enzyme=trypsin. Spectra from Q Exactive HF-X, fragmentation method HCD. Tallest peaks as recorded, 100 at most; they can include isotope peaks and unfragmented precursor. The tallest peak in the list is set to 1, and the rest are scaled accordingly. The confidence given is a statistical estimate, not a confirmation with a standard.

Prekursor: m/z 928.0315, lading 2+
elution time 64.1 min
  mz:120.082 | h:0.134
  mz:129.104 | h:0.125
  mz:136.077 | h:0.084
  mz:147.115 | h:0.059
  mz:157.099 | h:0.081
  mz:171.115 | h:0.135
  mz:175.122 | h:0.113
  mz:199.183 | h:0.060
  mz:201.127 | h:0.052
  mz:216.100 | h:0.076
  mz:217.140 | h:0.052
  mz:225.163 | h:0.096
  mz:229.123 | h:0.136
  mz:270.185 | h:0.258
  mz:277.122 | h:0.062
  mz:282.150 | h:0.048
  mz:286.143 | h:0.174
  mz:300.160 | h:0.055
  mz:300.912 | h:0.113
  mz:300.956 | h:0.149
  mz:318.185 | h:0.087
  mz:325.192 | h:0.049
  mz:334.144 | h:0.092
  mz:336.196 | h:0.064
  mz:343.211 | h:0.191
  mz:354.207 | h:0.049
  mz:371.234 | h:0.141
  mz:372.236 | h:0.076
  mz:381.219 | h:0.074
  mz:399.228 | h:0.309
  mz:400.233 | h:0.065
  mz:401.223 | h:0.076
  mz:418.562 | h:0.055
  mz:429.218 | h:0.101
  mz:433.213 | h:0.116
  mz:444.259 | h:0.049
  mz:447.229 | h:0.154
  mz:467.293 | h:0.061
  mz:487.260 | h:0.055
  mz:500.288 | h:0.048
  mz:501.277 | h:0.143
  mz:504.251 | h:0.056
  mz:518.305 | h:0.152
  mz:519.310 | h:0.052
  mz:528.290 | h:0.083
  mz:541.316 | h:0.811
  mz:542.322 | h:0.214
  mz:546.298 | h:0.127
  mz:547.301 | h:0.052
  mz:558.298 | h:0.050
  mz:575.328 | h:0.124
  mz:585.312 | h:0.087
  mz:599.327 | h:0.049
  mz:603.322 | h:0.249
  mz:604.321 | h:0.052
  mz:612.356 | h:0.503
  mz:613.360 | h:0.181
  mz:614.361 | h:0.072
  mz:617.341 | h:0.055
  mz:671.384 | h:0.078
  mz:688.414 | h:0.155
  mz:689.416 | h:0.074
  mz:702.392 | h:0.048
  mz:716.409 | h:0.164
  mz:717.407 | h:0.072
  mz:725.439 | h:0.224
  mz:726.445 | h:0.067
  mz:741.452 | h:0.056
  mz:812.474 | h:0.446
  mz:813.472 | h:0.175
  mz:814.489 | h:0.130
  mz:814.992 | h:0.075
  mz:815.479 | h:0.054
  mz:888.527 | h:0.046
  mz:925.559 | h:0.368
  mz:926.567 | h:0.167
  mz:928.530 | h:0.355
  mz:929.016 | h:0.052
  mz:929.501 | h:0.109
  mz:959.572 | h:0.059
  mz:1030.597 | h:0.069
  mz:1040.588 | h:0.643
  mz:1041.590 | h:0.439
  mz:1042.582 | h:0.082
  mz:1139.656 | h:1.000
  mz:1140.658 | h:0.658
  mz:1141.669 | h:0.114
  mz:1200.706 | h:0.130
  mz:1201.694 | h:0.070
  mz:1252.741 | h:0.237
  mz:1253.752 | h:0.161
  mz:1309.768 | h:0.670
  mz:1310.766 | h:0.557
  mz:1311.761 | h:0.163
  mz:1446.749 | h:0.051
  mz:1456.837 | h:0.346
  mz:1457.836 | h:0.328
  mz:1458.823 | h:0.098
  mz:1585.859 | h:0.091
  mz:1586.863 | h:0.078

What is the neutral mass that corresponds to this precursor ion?
In daltons, 1854.048, from (m/z − 1.00728) × 2.

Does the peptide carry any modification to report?
No.

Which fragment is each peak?
mz,ion
175.122,y1 +R
343.211,y3 +PA
444.259,y4 +T
541.316,y5 +P
612.356,y6 +A
725.439,y7 +L
812.474,y8 +S
925.559,y9 +L
1040.588,y10 +D
1139.656,y11 +V
1252.741,y12 +I
1309.768,y13 +G
1456.837,y14 +F
171.115,b2 +LG
270.185,b3 +V
399.228,b4 +E
546.298,b5 +F
603.322,b6 +G
716.409,b7 +I
815.479,b8 +V
381.219,b4-18
528.290,b5-18
585.312,b6-18
371.234,a4
518.305,a5
575.328,a6
688.414,a7
129.104,internal GV-28
157.099,internal GV
201.127,internal LS
229.123,internal VE
277.122,internal EF
286.143,internal GVE
318.185,internal FGI
334.144,internal EFG
433.213,internal GVEF
447.229,internal EFGI
120.082,immonium F
372.236,a4+i
400.233,b4+i
519.310,a5+i
542.322,y5+i
547.301,b5+i
604.321,b6+i
613.360,y6+i
614.361,y6+2i
689.416,a7+i
717.407,b7+i
726.445,y7+i
813.472,y8+i
926.567,y9+i
1041.590,y10+i
1140.658,y11+i
1141.669,y11+2i
1253.752,y12+i
1310.766,y13+i
1311.761,y13+2i
1457.836,y14+i

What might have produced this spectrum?
LGVEFGIVDLSLAPTPAR
How sure: 0.99

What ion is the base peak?
Peak at m/z 1139.656, assigned y11: the last 11 residues (VDLSLAPTPAR), charge 1+.

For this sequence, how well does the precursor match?
Compared with the calculated m/z (928.0198), the error amounts to +12.6 ppm.

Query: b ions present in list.
b2, b3, b4, b5, b6, b7 and b8.